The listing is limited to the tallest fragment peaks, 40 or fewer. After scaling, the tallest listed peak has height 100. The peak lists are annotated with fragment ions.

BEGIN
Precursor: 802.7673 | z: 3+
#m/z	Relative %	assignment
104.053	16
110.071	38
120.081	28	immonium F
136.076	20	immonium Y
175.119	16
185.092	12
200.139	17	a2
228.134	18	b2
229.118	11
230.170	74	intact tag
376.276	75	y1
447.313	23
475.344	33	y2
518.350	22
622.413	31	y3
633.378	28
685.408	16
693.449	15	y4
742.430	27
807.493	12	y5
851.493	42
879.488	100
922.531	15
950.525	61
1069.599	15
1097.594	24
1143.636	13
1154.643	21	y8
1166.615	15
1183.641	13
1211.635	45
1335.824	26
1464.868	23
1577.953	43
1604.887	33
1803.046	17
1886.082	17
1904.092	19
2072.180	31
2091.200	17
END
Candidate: NIIQQAIDAGEVPSYNAFVK(tmt) (90%)
PTMs: a TMT 6/10/11-plex tag on K20
Chemical formula: C106[13C]4H173N26[15N]O33
Share of listed intensity explained: 31%
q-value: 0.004
From protein: DnaJ homolog subfamily C member 9 (DNAJC9, Q8WXX5)
Residues: 161-180
Organism: Homo sapiens
Precursor neutral mass: 2405.280 Da

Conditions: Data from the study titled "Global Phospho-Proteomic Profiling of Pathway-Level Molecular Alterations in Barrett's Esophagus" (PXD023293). Material from Homo sapiens was analysed. Conditions of this sample: material: esophageal biopsy; multiplexed: Barrett's esophagus, paired adjacent normal and non-Barrett's control biopsies. Protease used: trypsin. For these measurements the instrument was Q Exactive HF-X. These are deconvoluted peaks, so an ion of higher charge, the precursor included, can appear at its 1+ m/z.